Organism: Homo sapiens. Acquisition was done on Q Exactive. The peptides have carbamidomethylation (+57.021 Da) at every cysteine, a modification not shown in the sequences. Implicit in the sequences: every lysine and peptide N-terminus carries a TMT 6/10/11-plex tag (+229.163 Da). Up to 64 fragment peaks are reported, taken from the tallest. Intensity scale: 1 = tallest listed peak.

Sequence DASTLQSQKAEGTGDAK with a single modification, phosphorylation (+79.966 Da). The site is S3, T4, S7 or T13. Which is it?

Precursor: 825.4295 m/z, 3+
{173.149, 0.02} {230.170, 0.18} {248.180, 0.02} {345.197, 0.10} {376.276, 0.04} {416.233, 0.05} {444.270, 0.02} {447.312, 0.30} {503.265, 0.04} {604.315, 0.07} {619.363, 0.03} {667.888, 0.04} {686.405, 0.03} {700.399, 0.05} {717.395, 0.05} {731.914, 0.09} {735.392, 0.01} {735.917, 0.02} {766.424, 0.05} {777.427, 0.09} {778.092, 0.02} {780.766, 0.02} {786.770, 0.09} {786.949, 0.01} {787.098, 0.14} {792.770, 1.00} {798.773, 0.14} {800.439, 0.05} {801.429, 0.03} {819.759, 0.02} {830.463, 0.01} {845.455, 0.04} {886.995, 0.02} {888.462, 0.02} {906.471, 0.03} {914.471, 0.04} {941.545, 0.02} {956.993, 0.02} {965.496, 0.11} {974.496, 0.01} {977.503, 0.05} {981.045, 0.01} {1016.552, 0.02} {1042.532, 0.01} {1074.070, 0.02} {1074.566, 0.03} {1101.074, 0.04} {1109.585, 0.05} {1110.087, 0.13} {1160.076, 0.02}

The ion evidence from b4 at 604.315, b5 at 717.395 and b6 at 845.455 matches a modified S7 and not a modification on T4. The fragment evidence, b3 at 503.265, b4 at 604.315 and b5 at 717.395, agrees with S7 but not with S3. A fit to y9(2+) at 667.888, y10(2+) at 731.914 and y6 at 777.427 is obtained with S7 and not with T13. The peptide is DASTLQS[+79.9663]QKAEGTGDAK; the site is S7.

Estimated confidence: 99%
Ion assignments:
y1 +K	376.276
y2 +A	447.312
y4 +GD	619.363
y6 +GT	777.427
y7 +E	906.471
y8 +A	977.503
y9(2+) +K	667.888
y10(2+) +Q	731.914
b1 +D	345.197
b2 +A	416.233
b3 +S	503.265
b4 +T	604.315
b5 +L	717.395
b6 +Q	845.455
y7-H2O	888.462
y11-H3PO4(2+)	766.424
y12-H3PO4(2+)	830.463
y13-H3PO4(2+)	886.995
y15-H3PO4(2+)	981.045
y16-H3PO4(2+)	1016.552
b7-H3PO4	914.471
b8-H3PO4	1042.532
b9-H3PO4(2+)	700.399
b10-H3PO4(2+)	735.917
b11-H3PO4(2+)	800.439
b15-H3PO4(2+)	965.496
precursor-H3PO4(3+)	792.770
precursor-NH3(3+)	819.759
internal QKAE	686.405
intact tag	230.170